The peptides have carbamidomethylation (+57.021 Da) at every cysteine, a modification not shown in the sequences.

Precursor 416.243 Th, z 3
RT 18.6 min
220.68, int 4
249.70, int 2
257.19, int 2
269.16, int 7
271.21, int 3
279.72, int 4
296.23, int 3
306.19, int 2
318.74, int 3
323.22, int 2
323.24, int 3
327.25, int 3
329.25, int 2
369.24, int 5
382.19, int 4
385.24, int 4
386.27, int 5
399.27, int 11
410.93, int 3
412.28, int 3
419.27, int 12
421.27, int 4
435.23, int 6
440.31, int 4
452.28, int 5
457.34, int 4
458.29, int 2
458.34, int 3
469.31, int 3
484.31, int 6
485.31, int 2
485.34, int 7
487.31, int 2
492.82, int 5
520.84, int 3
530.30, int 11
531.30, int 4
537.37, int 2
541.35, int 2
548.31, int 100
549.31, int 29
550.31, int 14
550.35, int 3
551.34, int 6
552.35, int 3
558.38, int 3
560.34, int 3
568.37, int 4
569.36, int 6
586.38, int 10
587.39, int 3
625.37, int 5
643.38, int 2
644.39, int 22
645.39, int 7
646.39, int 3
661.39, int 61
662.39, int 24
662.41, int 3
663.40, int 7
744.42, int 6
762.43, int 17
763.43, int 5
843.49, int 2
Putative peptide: KKEVTLERML [0.99]
Chemical formula: C54H99N15O16S; Backbone bonds with an ion: 7 of 9; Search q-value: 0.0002; Protein match: Guanine nucleotide-binding protein G(T) subunit gamma-T1 (GNGT1, P63211); Protein's organism: Homo sapiens; Neutral mass: 1245.707 Da; Stretches of unproven order: M9-L10
Assigned peaks:
419.27 → y3
548.31 → y4
661.39 → y5
762.43 → y6
257.19 → b2
386.27 → b3
485.34 → b4
586.38 → b5
492.82 → b8++
530.30 → y4-H2O
644.39 → y5-NH3
369.24 → b3-NH3
549.31 → y4 13C
587.39 → b5 13C
645.39 → y5-NH3 13C
662.39 → y5 13C
763.43 → y6 13C

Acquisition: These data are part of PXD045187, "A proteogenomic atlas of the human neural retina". Species: Homo sapiens. Experimental condition: material: neural retina; clinical group: healthy (no visual impairment). Protease for the digest: chymotrypsin. Measurements were performed with timsTOF Pro 2 as the instrument. Low-resolution MS/MS; allow 0.5 m/z on fragment masses.